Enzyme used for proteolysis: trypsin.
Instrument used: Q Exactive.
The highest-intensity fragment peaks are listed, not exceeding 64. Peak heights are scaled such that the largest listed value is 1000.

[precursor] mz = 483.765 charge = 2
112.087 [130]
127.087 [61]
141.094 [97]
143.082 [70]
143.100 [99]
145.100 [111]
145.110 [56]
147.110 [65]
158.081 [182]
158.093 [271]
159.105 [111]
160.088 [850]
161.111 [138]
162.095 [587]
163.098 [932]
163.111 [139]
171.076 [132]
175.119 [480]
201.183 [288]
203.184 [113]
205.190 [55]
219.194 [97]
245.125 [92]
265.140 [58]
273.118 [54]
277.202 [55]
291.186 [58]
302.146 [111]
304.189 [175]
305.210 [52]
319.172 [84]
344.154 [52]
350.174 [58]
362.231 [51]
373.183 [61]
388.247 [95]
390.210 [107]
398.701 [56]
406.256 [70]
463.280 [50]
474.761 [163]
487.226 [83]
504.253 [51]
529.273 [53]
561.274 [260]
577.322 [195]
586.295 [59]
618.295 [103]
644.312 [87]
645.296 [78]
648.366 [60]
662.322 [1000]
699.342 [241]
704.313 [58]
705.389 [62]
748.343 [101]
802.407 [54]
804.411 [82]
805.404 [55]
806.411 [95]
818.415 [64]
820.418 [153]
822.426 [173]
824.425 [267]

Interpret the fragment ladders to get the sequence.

The precursor ion at m/z 483.765 carries charge 2+, so its neutral mass is 965.515 Da.

y series | from C-terminus | start H2O + H+ (19.018):
y1 175.119: +156.101 = R
y3 319.172: +144.053 = perhaps G + S (order unknown)
y4 390.210: +71.038 = A
y5 504.253: +114.043 = N
y6 561.274: +57.021 = G
From the last y ion to the whole peptide (MH+): 405.25 = T with the terminal +304.21

b ions read from the N-terminal end; the starting point is a proton (1.007):
b1 406.256: +405.249 = T with the terminal +304.21
b2 463.280: +57.024 = G
b3 577.322: +114.042 = N
b4 648.366: +71.044 = A
b5 705.389: +57.023 = G
Subtract the last b ion from the whole peptide (MH+, less water): 243.12 = perhaps R + S (order unknown)

Across the two ladders, b 705.389 to the complement of y 175.119: 87.02 = S

[iTRAQ8plex]-TGNAGSR is the matched peptide, and its calculated mass is 965.520 Da.

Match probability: 99%
Fragment assignments: immonium R-NH3 at 112.087, y1-NH3 at 158.093, y1 at 175.119, y2-NH3 at 245.125, y3-NH3 at 302.146, y3 at 319.172, y4-NH3 at 373.183, y4 at 390.210, b1 at 406.256, b2 at 463.280, precursor-H2O^2+ at 474.761, y5-NH3 at 487.226, y5 at 504.253, y6 at 561.274, b3 at 577.322, b4 at 648.366, b5 at 705.389